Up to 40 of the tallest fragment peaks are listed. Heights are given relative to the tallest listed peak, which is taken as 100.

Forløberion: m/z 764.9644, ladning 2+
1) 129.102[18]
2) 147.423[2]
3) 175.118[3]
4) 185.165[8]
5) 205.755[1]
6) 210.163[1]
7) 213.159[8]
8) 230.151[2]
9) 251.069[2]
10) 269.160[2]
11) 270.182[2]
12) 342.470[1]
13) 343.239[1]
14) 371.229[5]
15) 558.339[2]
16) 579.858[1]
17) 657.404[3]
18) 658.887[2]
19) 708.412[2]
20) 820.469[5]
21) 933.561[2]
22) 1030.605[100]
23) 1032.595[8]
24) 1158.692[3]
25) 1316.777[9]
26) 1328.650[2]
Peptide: IVGTKPLYVALAQR (0.99)
Molecular formula: C71H121N19O18; Monoisotopic mass: 1527.9137 Da; Precursor mass error: +0.4 ppm; Intensity explained: 80%; Cleavages seen: 10 of 13; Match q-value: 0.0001; Measured neutral mass: 1527.914 Da
Annotation: y1 (175.118), a2 (185.165), b2 (213.159), int TK (230.151), b3 (270.182), b4 (371.229), y5 (558.339), y10^2 (579.858), y6 (657.404), y12^2 (658.887), y13^2 (708.412), y7 (820.469), y8 (933.561), y9 (1030.605), y10 (1158.692), y12 (1316.777)

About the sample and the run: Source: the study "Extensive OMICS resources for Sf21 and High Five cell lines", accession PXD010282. Organisms in this study: Spodoptera frugiperda and Trichoplusia ni. The enzyme used for digestion was trypsin. The software merged each recognised isotope cluster into one peak at charge 1.